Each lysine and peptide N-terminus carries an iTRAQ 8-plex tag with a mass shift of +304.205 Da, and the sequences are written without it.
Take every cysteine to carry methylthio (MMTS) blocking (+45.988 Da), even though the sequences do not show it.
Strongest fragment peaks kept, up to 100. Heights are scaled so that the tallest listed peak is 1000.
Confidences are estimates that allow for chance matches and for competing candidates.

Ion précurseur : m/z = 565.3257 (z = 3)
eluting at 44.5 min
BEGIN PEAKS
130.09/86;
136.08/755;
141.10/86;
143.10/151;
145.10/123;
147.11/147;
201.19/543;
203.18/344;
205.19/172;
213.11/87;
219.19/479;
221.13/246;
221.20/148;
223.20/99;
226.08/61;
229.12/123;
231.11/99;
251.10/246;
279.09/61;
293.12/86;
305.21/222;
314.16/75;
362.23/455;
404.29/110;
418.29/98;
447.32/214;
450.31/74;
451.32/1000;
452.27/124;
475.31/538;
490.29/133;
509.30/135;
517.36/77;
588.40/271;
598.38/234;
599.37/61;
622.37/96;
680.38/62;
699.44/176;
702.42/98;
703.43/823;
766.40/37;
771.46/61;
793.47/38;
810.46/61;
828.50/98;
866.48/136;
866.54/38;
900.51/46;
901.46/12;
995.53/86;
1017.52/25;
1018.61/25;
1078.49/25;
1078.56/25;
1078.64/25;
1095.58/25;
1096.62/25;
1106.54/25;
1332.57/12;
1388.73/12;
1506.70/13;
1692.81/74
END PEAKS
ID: GLIDYETFK
Match confidence: 99%
Not ruled out: none
Formula: C65[13C]14H124N16[15N]2O22
Calculated monoisotopic mass: 1692.9548 Da
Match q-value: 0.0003
From protein: Desmoplakin (DSP, P15924)
Labelled peaks: {"y(1)": 451.32, "y(2)": 598.38, "y(3)": 699.44, "b(1)": 362.23, "b(2)": 475.31, "b(3)": 588.40, "b(4)": 703.43, "b(5)": 866.48, "b(6)": 995.53, "y(4)-H2O": 810.46, "b(7)-H2O": 1078.56, "a(2)": 447.32, "imm. Y": 136.08}

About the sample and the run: The origin of the sample is Homo sapiens. The proteins had been digested by trypsin. Instrument = TripleTOF 5600.